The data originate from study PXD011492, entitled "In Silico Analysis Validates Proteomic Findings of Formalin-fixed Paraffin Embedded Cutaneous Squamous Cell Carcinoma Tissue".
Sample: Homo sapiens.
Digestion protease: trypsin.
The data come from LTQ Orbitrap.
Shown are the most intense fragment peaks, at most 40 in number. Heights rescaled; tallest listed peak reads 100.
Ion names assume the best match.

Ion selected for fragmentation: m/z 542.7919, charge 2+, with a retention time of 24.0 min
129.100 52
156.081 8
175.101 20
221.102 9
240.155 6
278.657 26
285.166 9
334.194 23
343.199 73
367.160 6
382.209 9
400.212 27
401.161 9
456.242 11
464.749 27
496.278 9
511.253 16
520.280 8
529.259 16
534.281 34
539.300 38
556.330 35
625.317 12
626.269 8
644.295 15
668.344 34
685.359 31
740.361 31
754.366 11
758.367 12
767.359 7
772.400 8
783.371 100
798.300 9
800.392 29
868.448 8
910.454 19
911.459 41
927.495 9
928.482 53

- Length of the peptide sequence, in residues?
  8 residues long.

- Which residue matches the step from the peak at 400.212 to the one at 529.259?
  With a residue mass of 129.043, glutamate (E) matches the gap of 129.047.

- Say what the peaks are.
  y4 at 556.330 | y5 +E at 685.359 | y6 +D at 800.392 | y7 +K at 928.482 | y7^2 at 464.749 | b3 +(cam)-VKD at 400.212 | b4 +E at 529.259 | b6 +PQ at 754.366 | b7 +R at 910.454 | y4-17 at 539.300 | y5-17 at 668.344 | y6-17 at 783.371 | y7-17 at 911.459 | y7-17^2 at 456.242 | b3-18 at 382.209 | b4-18 at 511.253 | a1 at 129.100 | parent-17^2 at 534.281 | int QR at 285.166

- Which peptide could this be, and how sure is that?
  (cam)-VKDEPQRR
Assignment confidence: good
Next best: none

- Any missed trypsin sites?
  The sequence shows 2: after K2 and R7.

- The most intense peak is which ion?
  The ion at m/z 783.371 is y6-17, corresponding to the last 6 residues (DEPQRR), charge 1+ after loss of ammonia.